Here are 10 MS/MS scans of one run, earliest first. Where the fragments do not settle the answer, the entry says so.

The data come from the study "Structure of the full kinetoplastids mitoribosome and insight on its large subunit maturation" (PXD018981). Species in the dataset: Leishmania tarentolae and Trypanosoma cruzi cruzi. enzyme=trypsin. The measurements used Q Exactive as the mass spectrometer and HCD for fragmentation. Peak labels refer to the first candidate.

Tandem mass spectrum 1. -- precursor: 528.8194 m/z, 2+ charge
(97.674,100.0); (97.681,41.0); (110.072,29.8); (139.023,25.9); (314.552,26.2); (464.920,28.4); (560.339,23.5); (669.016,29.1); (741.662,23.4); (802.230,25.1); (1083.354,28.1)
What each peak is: {"110.072": "immonium H", "560.339": "b5+"}
First choice: VVTFLGHKR - 60%

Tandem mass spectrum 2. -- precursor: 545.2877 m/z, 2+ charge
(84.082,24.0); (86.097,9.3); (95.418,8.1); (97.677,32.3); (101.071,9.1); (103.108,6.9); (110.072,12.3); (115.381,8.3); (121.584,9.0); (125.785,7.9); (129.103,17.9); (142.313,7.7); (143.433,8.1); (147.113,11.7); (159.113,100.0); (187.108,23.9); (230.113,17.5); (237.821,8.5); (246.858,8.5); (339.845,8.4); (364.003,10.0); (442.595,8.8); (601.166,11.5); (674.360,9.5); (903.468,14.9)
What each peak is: {"84.082": "immonium K-NH3", "86.097": "immonium L/I", "101.071": "immonium Q", "110.072": "immonium H", "129.103": "y1-H2O+", "147.113": "y1+", "159.113": "a2+", "187.108": "b2+", "230.113": "int. TQ", "674.360": "y5+", "903.468": "y7+"}
First choice: SVTQLHNYK - 90%
Modified residues: none
Bonds covered: 3 of 8

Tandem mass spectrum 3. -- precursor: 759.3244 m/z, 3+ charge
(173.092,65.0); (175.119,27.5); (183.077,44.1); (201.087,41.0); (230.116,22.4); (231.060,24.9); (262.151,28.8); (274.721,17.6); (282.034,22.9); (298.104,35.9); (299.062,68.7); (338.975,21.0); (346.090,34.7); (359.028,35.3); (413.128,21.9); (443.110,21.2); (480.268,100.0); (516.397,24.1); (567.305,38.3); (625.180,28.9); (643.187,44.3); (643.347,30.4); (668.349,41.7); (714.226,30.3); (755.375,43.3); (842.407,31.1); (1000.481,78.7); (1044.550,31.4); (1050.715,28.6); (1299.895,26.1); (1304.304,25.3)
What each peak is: {"173.092": "a2+", "175.119": "y1+", "183.077": "b2-H2O+", "201.087": "b2+", "230.116": "int. TQ", "231.060": "int. DD", "298.104": "b3-H2O+", "346.090": "int. DDD", "413.128": "b4-H2O+", "480.268": "y4+", "567.305": "y5+", "643.187": "b6-H2O+", "668.349": "y6+", "714.226": "b7-H2O+", "755.375": "y7+", "842.407": "y8+", "1000.481": "y10+"}
First choice: EADDDDAVESTQGTSSTSPHAR - 90%
Modified residues: none
Bonds covered: 8 of 21

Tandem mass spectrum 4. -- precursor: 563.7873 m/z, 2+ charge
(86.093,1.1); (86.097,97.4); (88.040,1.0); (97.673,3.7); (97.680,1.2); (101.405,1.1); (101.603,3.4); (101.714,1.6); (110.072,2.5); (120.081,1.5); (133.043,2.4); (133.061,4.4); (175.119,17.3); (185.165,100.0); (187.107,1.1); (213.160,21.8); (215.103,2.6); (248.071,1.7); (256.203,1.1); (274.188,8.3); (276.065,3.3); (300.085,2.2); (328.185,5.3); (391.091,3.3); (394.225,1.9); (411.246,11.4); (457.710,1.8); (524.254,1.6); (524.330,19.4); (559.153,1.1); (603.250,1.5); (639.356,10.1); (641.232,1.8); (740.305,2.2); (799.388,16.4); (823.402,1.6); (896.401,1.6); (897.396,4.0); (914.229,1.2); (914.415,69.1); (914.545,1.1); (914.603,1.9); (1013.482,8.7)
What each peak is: {"86.097": "immonium L/I", "88.040": "immonium D", "110.072": "immonium H", "133.043": "immonium C(cam)", "175.119": "y1+", "185.165": "a2+", "187.107": "int. VD-CO", "213.160": "b2+", "215.103": "int. VD", "248.071": "int. DC[+57.0215]-CO", "274.188": "y2+", "276.065": "int. DC[+57.0215]", "328.185": "b3+", "391.091": "int. DC[+57.0215]D", "411.246": "y3+", "457.710": "y7++", "524.330": "y4+", "603.250": "b5+", "639.356": "y5+", "799.388": "y6+", "896.401": "y7-H2O+", "897.396": "y7-NH3+", "914.415": "y7+", "1013.482": "y8+"}
First choice: LVDC[+57.0215]DLHVR - 99%
Modified residues: carbamidomethylation on C4
Bonds covered: 8 of 8

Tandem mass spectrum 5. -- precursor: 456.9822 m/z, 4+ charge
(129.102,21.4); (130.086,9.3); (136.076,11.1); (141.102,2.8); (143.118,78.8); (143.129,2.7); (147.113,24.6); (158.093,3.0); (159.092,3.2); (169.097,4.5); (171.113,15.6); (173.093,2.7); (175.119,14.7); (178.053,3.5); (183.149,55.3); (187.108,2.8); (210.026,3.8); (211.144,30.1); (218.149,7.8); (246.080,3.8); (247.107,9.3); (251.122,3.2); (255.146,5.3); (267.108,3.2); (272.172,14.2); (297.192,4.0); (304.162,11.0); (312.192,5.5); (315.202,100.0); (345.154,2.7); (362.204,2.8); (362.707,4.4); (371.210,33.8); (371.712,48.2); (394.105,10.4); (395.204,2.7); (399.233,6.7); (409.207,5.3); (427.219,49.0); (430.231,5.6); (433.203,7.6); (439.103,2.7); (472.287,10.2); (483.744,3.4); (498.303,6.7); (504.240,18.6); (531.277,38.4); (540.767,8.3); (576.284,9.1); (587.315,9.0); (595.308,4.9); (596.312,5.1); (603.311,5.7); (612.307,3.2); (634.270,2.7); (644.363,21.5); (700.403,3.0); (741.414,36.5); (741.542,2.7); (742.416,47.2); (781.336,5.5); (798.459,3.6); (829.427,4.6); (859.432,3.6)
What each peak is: {"158.093": "y1-NH3+", "175.119": "y1+", "304.162": "y2+", "399.233": "b3+", "433.203": "y3+", "483.744": "b8++", "498.303": "b4+", "504.240": "y4+", "540.767": "b9++", "576.284": "b10++", "603.311": "y5+", "829.427": "b7+", "859.432": "y8+"}
First choice: RLEVMEAHNAAVAEER - 90%
Modified residues: none
Bonds covered: 11 of 15
Probably mixed in: GLPLTDPAK [z=2] - y1+ 147.113, b2+ 171.113, y2+ 218.149, y3+ 315.202, y4+ 430.231, y5+ 531.277, y6+ 644.363, y7+ 741.414

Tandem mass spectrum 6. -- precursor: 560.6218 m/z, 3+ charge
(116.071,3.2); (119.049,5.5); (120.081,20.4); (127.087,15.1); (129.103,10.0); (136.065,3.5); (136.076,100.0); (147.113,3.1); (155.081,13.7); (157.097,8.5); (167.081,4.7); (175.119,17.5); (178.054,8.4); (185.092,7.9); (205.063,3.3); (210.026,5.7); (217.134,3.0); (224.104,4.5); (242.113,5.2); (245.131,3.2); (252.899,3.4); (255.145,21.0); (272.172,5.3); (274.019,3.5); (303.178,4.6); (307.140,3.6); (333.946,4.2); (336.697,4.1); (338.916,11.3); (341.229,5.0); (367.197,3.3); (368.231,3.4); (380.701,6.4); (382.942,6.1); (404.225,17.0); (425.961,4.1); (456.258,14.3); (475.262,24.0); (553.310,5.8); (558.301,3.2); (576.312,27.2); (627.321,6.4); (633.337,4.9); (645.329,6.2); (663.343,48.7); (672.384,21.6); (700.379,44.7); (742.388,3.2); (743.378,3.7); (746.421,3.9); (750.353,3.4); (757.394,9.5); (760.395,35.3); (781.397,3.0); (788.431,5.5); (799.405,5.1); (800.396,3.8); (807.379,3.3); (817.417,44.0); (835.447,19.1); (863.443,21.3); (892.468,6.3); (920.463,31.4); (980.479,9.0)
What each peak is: {"120.081": "immonium F", "127.087": "int. GP-CO", "136.076": "immonium Y", "155.081": "int. GP", "157.097": "int. PS-CO", "167.081": "int. PS-H2O", "175.119": "y1+", "185.092": "int. PS", "217.134": "int. PF-CO", "224.104": "int. GPS-H2O", "242.113": "int. GPS", "245.131": "int. PF", "303.178": "y2+", "341.229": "b3+", "380.701": "y7++", "404.225": "y3+", "456.258": "b4+", "475.262": "y4+", "553.310": "b5+", "558.301": "y5-H2O+", "576.312": "y5+", "645.329": "y6-H2O+", "663.343": "y6+", "672.384": "a6+", "700.379": "b6+", "742.388": "y7-H2O+", "760.395": "y7+", "799.405": "y8-H2O+", "800.396": "y8-NH3+", "817.417": "y8+", "835.447": "a7+", "863.443": "b7+", "892.468": "a8+", "920.463": "b8+", "980.479": "y9+"}
First choice: LARDPFYGPSTATQR - 99%
Modified residues: none
Bonds covered: 12 of 14

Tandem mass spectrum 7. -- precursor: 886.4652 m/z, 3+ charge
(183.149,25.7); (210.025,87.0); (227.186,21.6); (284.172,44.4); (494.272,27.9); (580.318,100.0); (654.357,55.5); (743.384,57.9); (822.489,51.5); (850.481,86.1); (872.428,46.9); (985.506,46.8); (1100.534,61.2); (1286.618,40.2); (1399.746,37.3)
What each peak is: {"284.172": "y2+", "494.272": "b9++", "580.318": "y5+", "654.357": "b6+", "743.384": "y6+", "850.481": "b8+", "872.428": "y7+", "985.506": "y8+", "1100.534": "y9+", "1286.618": "y10+"}
First choice: ERLSPAPVHGLTLWDIEYPAQHK - 90%
Modified residues: none
Bonds covered: 10 of 22

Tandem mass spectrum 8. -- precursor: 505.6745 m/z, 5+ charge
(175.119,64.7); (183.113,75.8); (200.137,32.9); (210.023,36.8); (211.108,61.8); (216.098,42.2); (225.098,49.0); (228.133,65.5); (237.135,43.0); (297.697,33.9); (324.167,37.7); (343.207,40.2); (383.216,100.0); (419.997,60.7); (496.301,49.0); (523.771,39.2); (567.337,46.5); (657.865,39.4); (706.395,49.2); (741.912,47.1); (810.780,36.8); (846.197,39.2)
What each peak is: {"175.119": "y1+", "200.137": "a2+", "211.108": "b2-NH3+", "216.098": "int. NT", "225.098": "int. SH", "228.133": "b2+", "237.135": "int. HV", "324.167": "int. SHV", "383.216": "y3+", "496.301": "y4+", "567.337": "y5+", "706.395": "y12++", "741.912": "y13++"}
First choice: LNTSHVFDKAVFERELAALHAR - 90%
Modified residues: none
Bonds covered: 7 of 21

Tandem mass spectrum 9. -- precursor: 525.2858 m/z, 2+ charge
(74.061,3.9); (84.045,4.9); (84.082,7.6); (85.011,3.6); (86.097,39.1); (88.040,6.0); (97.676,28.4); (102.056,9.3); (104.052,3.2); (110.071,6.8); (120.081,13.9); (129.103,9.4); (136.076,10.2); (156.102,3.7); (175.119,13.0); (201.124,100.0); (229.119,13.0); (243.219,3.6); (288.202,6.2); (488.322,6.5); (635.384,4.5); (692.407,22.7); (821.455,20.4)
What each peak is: {"84.045": "immonium E-H2O", "86.097": "immonium L/I", "88.040": "a1+", "102.056": "immonium E", "120.081": "immonium F", "175.119": "y1+", "201.124": "a2+", "229.119": "b2+", "288.202": "y2+", "488.322": "y4+", "635.384": "y5+", "692.407": "y6+", "821.455": "y7+"}
First choice: DIEGFSLLR - 99%
Modified residues: none
Bonds covered: 6 of 8

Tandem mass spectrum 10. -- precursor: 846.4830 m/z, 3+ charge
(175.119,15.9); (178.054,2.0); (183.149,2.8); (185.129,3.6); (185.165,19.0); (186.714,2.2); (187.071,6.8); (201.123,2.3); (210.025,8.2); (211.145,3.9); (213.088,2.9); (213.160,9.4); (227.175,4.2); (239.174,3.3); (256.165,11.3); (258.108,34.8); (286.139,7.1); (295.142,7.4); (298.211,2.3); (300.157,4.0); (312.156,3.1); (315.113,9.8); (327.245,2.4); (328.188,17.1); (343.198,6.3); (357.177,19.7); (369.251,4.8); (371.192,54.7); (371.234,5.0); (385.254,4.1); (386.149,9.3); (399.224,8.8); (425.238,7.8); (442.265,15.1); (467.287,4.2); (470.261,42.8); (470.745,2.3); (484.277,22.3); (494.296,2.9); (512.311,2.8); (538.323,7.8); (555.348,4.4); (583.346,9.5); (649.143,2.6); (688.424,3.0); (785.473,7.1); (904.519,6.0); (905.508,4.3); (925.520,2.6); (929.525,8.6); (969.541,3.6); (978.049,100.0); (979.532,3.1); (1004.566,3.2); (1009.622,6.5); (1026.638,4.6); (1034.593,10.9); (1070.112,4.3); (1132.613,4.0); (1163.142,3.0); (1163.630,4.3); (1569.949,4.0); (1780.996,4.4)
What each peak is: {"175.119": "y1+", "183.149": "int. LP-CO", "185.129": "int. AL", "185.165": "a2+", "187.071": "int. DA", "201.123": "int. SL", "211.145": "int. LP", "213.160": "b2+", "227.175": "int. LL", "256.165": "int. AAL", "258.108": "int. DAA", "286.139": "int. VDA", "315.113": "int. PGC[+57.0215]", "328.188": "b3+", "357.177": "int. VDAA", "371.192": "int. DAAL", "386.149": "int. PGC[+57.0215]A", "399.224": "b4+", "442.265": "a5+", "470.261": "b5+", "555.348": "a6+", "583.346": "b6+", "785.473": "y14++", "929.525": "y17++", "969.541": "y18-NH3++", "978.049": "y18++", "1009.622": "y9-NH3+", "1026.638": "y9+", "1034.593": "y19++", "1070.112": "y20++", "1163.142": "y22++", "1569.949": "y14+"}
First choice: LVDAALPGC[+57.0215]APYVALPVVSSLLRR - 90%
Modified residues: carbamidomethylation on C9
Bonds covered: 9 of 23